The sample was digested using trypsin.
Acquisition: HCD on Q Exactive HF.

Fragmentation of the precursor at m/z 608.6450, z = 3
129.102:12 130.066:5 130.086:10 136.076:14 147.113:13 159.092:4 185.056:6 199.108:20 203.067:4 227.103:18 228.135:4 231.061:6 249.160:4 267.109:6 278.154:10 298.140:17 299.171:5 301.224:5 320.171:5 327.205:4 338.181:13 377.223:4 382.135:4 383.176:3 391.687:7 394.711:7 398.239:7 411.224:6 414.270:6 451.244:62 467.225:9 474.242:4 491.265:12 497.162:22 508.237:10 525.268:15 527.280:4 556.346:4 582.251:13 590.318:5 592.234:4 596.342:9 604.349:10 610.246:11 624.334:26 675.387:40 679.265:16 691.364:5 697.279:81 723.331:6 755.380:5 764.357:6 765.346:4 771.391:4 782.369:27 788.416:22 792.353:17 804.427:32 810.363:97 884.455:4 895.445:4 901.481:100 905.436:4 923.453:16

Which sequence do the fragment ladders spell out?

The precursor is at m/z 608.6450, its charge is 3+, and its neutral mass is 1822.913 Da.

In the y series, reading runs from the C-terminus and begins at water plus a proton (19.018):
y1 147.113: +128.095 = K
y2 278.154: +131.041 = M
y3 377.223: +99.069 = V
y4 491.265: +114.042 = N
y5 604.349: +113.084 = L/I
y6 675.387: +71.038 = A
y7 804.427: +129.040 = E
y8 901.481: +97.054 = P
Mass difference, last y ion to MH+: 922.44 = an unassigned stretch

Here is the b series, read from the N-terminus and starting from a proton (1.007):
b? 338.181: +337.174 = an unassigned stretch
b? 467.225: +129.044 = E
b? 582.251: +115.026 = D
b? 697.279: +115.028 = D
b? 810.363: +113.084 = L/I
b? 923.453: +113.090 = L/I

What the steps support is [337.174]EDDLLPEALNVMK; they leave the rest open. Any L could be I.

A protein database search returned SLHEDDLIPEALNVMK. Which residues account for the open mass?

Gap 337.174 -> SLH (337.175)
Its calculated mass is 1822.913 Da, and the precursor gives 1822.913.

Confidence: 99%
Ions assigned: y1-H2O (129.102) | y1-NH3 (130.086) | y1 (147.113) | int(PE-CO) (199.108) | int(DD-CO) (203.067) | int(PE) (227.103) | int(LN) (228.135) | int(DD) (231.061) | int(HE) (267.109) | y2 (278.154) | int(PEA) (298.140) | int(ALN) (299.171) | b3-H2O (320.171) | int(LNV) (327.205) | b3 (338.181) | y3 (377.223) | int(HED) (382.135) | int(ALNV) (398.239) | int(IPEA) (411.224) | y8++ (451.244) | b4 (467.225) | y4-NH3 (474.242) | y4 (491.265) | int(HEDD) (497.162) | int(PEALN) (525.268) | b5 (582.251) | y5 (604.349) | int(PEALNV) (624.334) | y6 (675.387) | b6-H2O (679.265) | b6 (697.279) | a7 (782.369) | b7-H2O (792.353) | y7 (804.427) | b7 (810.363) | y8-NH3 (884.455) | y8 (901.481) | b8-H2O (905.436) | b8 (923.453)